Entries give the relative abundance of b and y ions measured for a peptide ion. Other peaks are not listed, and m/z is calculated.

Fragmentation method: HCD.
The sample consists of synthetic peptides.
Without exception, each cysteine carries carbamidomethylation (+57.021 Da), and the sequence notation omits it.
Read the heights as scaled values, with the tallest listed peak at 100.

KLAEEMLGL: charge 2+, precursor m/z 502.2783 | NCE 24
132.102 = 35% = y1
189.123 = 80% = y2
242.186 = 2% = b2
302.207 = 12% = y3
313.223 = 3% = b3
408.220 = 5% = b7²⁺
433.248 = 4% = y4
436.731 = 5% = b8²⁺
442.266 = 6% = b4
562.291 = 5% = y5
571.309 = 8% = b5
702.349 = 43% = b6
762.370 = 2% = y7
815.433 = 100% = b7
872.455 = 56% = b8

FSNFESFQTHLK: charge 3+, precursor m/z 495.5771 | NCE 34
147.113 = 26% = y1
199.132 = 2% = y3²⁺
235.108 = 39% = b2
260.197 = 33% = y2
313.685 = 2% = y5²⁺
349.151 = 41% = b3
387.219 = 8% = y6²⁺
397.256 = 47% = y3
430.735 = 15% = y7²⁺
495.256 = 7% = y8²⁺
496.219 = 11% = b4
498.303 = 69% = y4
568.790 = 16% = y9²⁺
625.262 = 5% = b5
625.812 = 3% = y10²⁺
626.362 = 48% = y5
669.328 = 7% = y11²⁺
712.294 = 10% = b6
773.430 = 41% = y6
859.362 = 2% = b7
860.462 = 100% = y7
989.505 = 50% = y8
1136.573 = 17% = y9

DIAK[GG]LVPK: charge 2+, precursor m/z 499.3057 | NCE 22
147.113 = 5% = y1
229.118 = 35% = b2
244.166 = 98% = y2
300.155 = 9% = b3
343.234 = 20% = y3
385.250 = 34% = y6²⁺
441.792 = 12% = y7²⁺
456.318 = 16% = y4
542.293 = 10% = b4
655.377 = 15% = b5
698.456 = 25% = y5
754.446 = 75% = b6
769.493 = 100% = y6
851.499 = 5% = b7

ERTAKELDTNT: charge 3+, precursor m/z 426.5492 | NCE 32
120.066 = 83% = y1
286.151 = 15% = b2
293.669 = 7% = b5²⁺
358.190 = 45% = b6²⁺
387.199 = 27% = b3
414.732 = 37% = b7²⁺
458.236 = 100% = b4
472.246 = 74% = b8²⁺
522.770 = 36% = b9²⁺
579.791 = 14% = b10²⁺
586.331 = 56% = b5
715.373 = 34% = b6
828.457 = 18% = b7